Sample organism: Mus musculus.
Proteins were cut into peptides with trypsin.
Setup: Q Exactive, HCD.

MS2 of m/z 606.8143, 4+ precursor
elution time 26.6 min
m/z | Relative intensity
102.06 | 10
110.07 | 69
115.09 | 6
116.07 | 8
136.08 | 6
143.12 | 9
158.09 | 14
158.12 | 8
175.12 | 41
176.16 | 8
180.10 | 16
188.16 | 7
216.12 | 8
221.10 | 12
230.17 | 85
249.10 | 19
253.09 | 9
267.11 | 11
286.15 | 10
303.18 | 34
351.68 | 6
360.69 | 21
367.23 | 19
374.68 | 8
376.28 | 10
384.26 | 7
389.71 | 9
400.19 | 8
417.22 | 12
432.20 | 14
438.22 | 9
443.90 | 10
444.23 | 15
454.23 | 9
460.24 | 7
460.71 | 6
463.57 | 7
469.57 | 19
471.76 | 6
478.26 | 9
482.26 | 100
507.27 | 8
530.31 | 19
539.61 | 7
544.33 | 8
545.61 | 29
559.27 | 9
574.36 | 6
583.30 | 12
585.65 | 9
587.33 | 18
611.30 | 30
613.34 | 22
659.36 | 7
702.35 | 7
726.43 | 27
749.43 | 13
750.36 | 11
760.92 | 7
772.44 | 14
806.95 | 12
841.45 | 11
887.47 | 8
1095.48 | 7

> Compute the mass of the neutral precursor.
2423.228 Da, which is the difference m/z − 1.00728 multiplied by 4.

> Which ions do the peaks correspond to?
{"y1": 175.12, "y2": 303.18, "y3": 417.22, "y4": 530.31, "b1": 367.23, "b2": 482.26, "b3": 611.30, "b4++": 374.68, "b5++": 432.20, "b6++": 460.71, "b8+++": 469.57, "b10+++": 545.61, "b11+++": 583.30, "y1-NH3": 158.09, "y2-NH3": 286.15, "y3-NH3": 400.19, "y5-CH4SO": 613.34, "y6-CH4SO": 726.43, "y7-CH4SO": 841.45, "internal EH-H2O": 249.10, "internal HN(+0.98)": 253.09, "internal EH": 267.11, "internal GK(+229.16)E": 544.33, "internal N(+0.98)GK(+229.16)E": 659.36, "imm. E": 102.06, "imm. H": 110.07, "intact tag": 230.17}

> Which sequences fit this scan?
#1 (+229.16)-HDEHN(+0.98)GK(+229.16)ELDLM(+15.99)INQR: 98%